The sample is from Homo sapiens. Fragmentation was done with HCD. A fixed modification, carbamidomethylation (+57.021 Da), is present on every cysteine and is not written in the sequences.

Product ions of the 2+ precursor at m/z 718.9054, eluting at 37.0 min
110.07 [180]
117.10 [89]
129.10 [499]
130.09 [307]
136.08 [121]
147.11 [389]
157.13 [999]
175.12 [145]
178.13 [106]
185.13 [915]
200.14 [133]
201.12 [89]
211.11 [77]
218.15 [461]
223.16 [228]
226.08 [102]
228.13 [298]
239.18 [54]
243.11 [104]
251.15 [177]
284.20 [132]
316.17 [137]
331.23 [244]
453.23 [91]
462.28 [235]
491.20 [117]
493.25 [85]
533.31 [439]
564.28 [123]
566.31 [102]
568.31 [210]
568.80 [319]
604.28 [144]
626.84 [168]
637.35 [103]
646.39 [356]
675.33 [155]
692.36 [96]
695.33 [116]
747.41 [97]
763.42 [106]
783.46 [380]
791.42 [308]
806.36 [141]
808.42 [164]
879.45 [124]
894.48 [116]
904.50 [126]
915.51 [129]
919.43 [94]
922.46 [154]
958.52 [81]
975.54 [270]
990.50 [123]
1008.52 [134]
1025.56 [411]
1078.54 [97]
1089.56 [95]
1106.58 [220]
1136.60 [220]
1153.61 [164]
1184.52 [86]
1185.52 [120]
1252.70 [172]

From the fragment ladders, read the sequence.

With m/z 718.9054 and charge 2+, the precursor has a neutral mass of 1435.796 Da.

Starting from water plus a proton (19.018), the y series reads from the C-terminus:
y1 147.11: +128.09 = K
y2 218.15: +71.04 = A
y3 331.23: +113.08 = L/I
y4 462.28: +131.05 = M
y5 533.31: +71.03 = A
y6 646.39: +113.08 = L/I
y7 783.46: +137.07 = H
y9 1025.56: +242.10 = possibly N + Q (order not shown)
y10 1153.61: +128.05 = Q
End of the y ladder to MH+: 283.19 = an unresolved gap

b ions, from the N-terminus, starting at a proton (1.007):
b2 185.13: +184.12 = possibly A + L/I (order not shown)
b3 284.20: +99.07 = V
b ion 791.42: +507.22 = an unresolved gap
b ion 904.50: +113.08 = L/I
b ion 975.54: +71.04 = A
b ion 1106.58: +131.04 = M
Gap from the last b ion to MH+ - H2O: 312.21 = maybe R + R

Together the steps give <gap 184.12>VQ<gap 242.10>HLAMLAK, with each open stretch written as its mass. L is written for L/I.

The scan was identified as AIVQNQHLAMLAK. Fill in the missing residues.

184.12 = AI (calculated 184.121)
242.10 = NQ (calculated 242.102)
Whole peptide: calculated 1435.797 Da, measured 1435.796.

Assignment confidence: 99%
Ions assigned:
mz,ion
110.07,immonium H
129.10,y(1)-H2O
130.09,y(1)-NH3
147.11,y(1)
157.13,a(2)
185.13,b(2)
200.14,y(2)-H2O
201.12,y(2)-NH3
218.15,y(2)
223.16,internal HL-CO
228.13,internal VQ
243.11,internal QN
251.15,internal HL
284.20,b(3)
316.17,internal LAM
331.23,y(3)
453.23,internal HLAM
462.28,y(4)
493.25,internal NQHL
533.31,y(5)
568.80,y(10)-NH3++
626.84,y(11)++
637.35,b(12)-NH3++
646.39,y(6)
763.42,a(7)
783.46,y(7)
791.42,b(7)
894.48,y(8)-NH3
904.50,b(8)
958.52,b(9)-NH3
975.54,b(9)
1008.52,y(9)-NH3
1025.56,y(9)
1089.56,b(10)-NH3
1106.58,b(10)
1136.60,y(10)-NH3
1153.61,y(10)